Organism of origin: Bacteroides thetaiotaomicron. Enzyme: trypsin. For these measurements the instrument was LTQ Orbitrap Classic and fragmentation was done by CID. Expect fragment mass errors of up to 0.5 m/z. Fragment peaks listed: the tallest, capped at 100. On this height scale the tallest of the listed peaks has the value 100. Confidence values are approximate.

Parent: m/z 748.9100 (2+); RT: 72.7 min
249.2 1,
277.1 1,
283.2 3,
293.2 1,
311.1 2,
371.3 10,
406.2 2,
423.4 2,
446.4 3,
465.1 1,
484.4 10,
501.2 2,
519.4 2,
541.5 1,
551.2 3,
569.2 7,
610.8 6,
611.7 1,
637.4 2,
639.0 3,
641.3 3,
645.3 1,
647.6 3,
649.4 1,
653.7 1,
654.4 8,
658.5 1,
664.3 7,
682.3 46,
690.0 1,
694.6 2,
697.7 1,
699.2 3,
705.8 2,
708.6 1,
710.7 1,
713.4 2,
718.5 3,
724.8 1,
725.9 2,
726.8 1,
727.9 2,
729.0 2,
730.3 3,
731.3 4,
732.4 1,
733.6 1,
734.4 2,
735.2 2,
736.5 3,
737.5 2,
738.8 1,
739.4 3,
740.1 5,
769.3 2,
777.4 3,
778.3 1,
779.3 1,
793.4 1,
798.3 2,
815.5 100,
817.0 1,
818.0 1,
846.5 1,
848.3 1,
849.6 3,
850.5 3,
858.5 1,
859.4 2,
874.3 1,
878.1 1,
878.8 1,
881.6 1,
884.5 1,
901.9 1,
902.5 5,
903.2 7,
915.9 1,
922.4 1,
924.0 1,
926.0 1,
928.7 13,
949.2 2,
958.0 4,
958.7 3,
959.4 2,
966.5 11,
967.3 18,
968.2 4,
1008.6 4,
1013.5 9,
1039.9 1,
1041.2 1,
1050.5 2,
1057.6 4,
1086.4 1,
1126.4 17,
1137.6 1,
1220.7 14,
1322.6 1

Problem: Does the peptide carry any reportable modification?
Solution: No, none.

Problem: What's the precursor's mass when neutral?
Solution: First m/z − 1.00728, then × 2: 1495.805 Da.

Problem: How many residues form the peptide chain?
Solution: Residues: 12.

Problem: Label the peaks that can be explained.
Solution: y3 = 371.3, y4 = 484.4, y5 = 647.6, y6 = 718.5, y7 = 815.5, y8 = 928.7, y9 = 1057.6, y10 = 1220.7, y10++ = 610.8, b4 = 569.2, b5 = 682.3, b8 = 1013.5, b9 = 1126.4, b4-H2O = 551.2, b5-H2O = 664.3, a5 = 654.4, precursor-H2O++ = 740.1

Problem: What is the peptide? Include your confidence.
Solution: YIYELPAYLPVR - firm, 99%

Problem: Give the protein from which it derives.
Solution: N-(5'-phosphoribosyl)anthranilate isomerase (trpF, A0A415M1Q6), residues 41 to 52.

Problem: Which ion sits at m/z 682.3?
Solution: The identity of the m/z 682.3 peak is b5: the first 5 residues (YIYEL), charge 1+.

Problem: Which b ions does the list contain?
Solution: b4, b5, b8 and b9.